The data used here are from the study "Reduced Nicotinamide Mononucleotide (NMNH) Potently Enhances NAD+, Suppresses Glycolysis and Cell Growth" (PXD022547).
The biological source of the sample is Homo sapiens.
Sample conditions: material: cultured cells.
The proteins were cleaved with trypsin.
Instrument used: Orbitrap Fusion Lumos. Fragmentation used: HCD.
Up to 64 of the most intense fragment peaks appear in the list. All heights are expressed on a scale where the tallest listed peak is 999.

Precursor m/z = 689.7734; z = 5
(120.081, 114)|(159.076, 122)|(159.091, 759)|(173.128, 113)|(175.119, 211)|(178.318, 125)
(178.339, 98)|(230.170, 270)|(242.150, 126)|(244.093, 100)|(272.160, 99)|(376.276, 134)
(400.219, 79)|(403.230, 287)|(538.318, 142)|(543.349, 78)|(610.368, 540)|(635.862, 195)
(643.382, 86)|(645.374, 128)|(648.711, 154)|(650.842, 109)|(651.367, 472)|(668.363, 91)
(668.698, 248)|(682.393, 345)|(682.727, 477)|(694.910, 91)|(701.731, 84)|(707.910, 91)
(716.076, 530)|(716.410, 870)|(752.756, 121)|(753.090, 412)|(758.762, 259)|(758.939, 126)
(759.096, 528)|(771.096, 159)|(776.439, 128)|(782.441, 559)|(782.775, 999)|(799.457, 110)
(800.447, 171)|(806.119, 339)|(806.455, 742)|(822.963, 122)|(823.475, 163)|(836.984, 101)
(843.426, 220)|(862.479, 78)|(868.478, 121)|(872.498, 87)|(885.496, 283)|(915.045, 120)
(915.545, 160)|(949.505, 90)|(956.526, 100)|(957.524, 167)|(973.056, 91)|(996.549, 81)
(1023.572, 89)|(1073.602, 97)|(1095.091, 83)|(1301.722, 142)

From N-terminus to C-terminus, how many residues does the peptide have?
27 residues long.

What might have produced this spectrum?
1. SALQSINEWAAQTTDGK(+229.16)LPEVTK(+229.16)DVER | very strong, 99%

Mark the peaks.
b2 at 159.08, immonium W at 159.09, y1 at 175.12, whole tag at 230.17, b3 at 272.16, b4 at 400.22, y3 at 403.23, y7²⁺ at 538.32, y12³⁺ at 610.37, y13³⁺ at 648.71, y9²⁺ at 651.37, y14³⁺ at 682.39, y14³⁺+i at 682.73, y10²⁺ at 707.91, y15³⁺ at 716.08, y15³⁺+i at 716.41, y16³⁺ at 758.76, y16³⁺+i at 759.10, y17³⁺ at 782.44, y17³⁺+i at 782.78, y18³⁺ at 806.12, y18³⁺+i at 806.46, b8 at 843.43, y12²⁺ at 915.05, y12²⁺+i at 915.55, y15²⁺ at 1073.60, y9 at 1301.72